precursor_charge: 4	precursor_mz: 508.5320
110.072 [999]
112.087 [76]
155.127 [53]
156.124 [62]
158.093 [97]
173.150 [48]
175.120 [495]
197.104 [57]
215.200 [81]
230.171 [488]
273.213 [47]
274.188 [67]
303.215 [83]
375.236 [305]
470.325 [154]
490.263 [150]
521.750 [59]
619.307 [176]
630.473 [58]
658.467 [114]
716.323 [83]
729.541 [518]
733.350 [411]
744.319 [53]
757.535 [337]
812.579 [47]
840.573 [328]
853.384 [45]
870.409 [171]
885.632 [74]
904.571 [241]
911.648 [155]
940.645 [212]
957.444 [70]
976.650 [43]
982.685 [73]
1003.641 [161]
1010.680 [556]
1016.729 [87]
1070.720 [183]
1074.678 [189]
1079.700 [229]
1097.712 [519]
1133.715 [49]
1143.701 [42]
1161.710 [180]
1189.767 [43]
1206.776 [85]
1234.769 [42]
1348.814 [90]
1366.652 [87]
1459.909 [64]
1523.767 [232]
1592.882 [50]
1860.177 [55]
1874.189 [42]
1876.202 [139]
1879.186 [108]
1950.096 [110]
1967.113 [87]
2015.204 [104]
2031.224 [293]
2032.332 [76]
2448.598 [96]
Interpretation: [+229.1629]-AK[+229.1629]VM[+15.9949]VASHNEDTVR
Conf.: very high
Modifications: a TMT 6/10/11-plex tag on the N-terminus, a TMT 6/10/11-plex tag on K2 and oxidation on M4
Formula: C80[13C]8H149N23[15N]2O27S
Monoisotopic mass: 2030.0985 Da
Bond coverage: 12 of 13
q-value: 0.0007
Order not fixed by the main ion series: A1-K2
Marked peaks:
m/z 110.072: immonium H
m/z 112.087: immonium R-17
m/z 158.093: y1-17
m/z 175.120: y1
m/z 230.171: tag ion
m/z 273.213: a1
m/z 274.188: y2
m/z 375.236: y3
m/z 490.263: y4
m/z 619.307: y5
m/z 630.473: a2
m/z 658.467: b2
m/z 716.323: y6-17
m/z 729.541: a3
m/z 733.350: y6
m/z 757.535: b3
m/z 840.573: b4-64
m/z 853.384: y7-17
m/z 870.409: y7
m/z 904.571: b4
m/z 957.444: y8
m/z 1003.641: b5
m/z 1010.680: b6-64
m/z 1074.678: b6
m/z 1097.712: b7-64
m/z 1133.715: a7
m/z 1143.701: b7-18
m/z 1161.710: b7
m/z 1234.769: b8-64
m/z 1348.814: b9-64
m/z 1592.882: b11-64

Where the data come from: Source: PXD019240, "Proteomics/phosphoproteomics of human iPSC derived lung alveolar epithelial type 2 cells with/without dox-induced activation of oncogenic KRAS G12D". Material from Homo sapiens was analysed. Recorded for this sample: strain: iPSC line with NKX2-1 GFP and SFTPC tdTomato reporters; material: iPSC-derived alveolar epithelial type 2 cells; genotype: doxycycline-inducible KRAS G12D in AAVS1; extract: whole proteome; tmt mix: doxycycline vs vehicle. The digesting enzyme was trypsin. Instrument used: Q Exactive HF-X. Where isotope peaks gave a fragment's charge, it was converted to its singly charged m/z.